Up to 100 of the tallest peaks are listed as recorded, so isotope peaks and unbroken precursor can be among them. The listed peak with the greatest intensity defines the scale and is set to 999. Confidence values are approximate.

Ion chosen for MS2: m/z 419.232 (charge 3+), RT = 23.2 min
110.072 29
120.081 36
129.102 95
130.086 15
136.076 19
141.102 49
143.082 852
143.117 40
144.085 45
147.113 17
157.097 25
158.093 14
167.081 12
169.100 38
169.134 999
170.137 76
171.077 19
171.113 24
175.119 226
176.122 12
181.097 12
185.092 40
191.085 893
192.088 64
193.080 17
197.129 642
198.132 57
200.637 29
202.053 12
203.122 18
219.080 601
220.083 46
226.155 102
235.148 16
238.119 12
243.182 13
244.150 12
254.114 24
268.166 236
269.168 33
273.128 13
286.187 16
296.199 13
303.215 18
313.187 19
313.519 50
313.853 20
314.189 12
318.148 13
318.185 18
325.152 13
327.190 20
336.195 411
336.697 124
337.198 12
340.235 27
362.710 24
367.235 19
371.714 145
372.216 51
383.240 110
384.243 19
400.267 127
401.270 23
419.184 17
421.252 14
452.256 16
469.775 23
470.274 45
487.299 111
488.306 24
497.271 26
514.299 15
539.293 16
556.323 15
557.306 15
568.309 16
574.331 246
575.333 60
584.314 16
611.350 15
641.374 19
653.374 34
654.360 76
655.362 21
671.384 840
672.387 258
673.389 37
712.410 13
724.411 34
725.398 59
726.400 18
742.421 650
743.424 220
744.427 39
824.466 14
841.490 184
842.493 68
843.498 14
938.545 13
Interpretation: SMVPVAPSSPKR (very high)
Mods: none
Molecular formula: C54H94N16O16S
Calculated monoisotopic mass: 1254.6754 Da
Matched intensity: 85%
Ion assignments:
* 143.117 = internal-VA-CO
* 157.097 = internal-PS-CO
* 158.093 = y1-NH3+
* 167.081 = internal-PS-H2O
* 169.134 = internal-VP-CO
* 170.137 = internal-VP-CO isotope
* 171.113 = internal-VA
* 175.119 = y1+
* 176.122 = y1+ isotope
* 185.092 = internal-PS
* 191.085 = a2+
* 192.088 = a2+ isotope
* 197.129 = internal-VP
* 198.132 = internal-VP isotope
* 200.637 = y3++
* 219.080 = b2+
* 220.083 = b2+ isotope
* 226.155 = internal-PK
* 235.148 = y4-H2O++
* 244.150 = y4++
* 268.166 = internal-PVA
* 269.168 = internal-PVA isotope
* 286.187 = y2-NH3+
* 296.199 = internal-VPV
* 303.215 = y2+
* 313.187 = internal-SPK
* 313.519 = y9+++
* 313.853 = y9+++ isotope
* 314.189 = y9+++ 2nd isotope
* 318.148 = b3+
* 327.190 = y6-H2O++
* 336.195 = y6++
* 336.697 = y6++ isotope
* 337.198 = y6++ 2nd isotope
* 362.710 = y7-H2O++
* 367.235 = internal-VPVA
* 371.714 = y7++
* 372.216 = y7++ isotope
* 383.240 = y3-NH3+
* 384.243 = y3-NH3+ isotope
* 400.267 = y3+
* 401.270 = y3+ isotope
* 421.252 = y8++
* 469.775 = y9++
* 470.274 = y4-NH3+
* 487.299 = y4+
* 488.306 = y4+ isotope
* 497.271 = internal-PSSPK
* 556.323 = y5-H2O+
* 557.306 = y5-NH3+
* 574.331 = y5+
* 575.333 = y5+ isotope
* 653.374 = y6-H2O+
* 654.360 = y6-NH3+
* 655.362 = y6-NH3+ isotope
* 671.384 = y6+
* 672.387 = y6+ isotope
* 673.389 = y6+ 2nd isotope
* 724.411 = y7-H2O+
* 725.398 = y7-NH3+
* 726.400 = y7-NH3+ isotope
* 742.421 = y7+
* 743.424 = y7+ isotope
* 744.427 = y7+ 2nd isotope
* 824.466 = y8-NH3+
* 841.490 = y8+
* 842.493 = y8+ isotope
* 843.498 = y8+ 2nd isotope
* 938.545 = y9+

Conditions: Sample conditions: run type: standard. Precursors were fragmented using HCD. Origin: chemical peptide synthesis.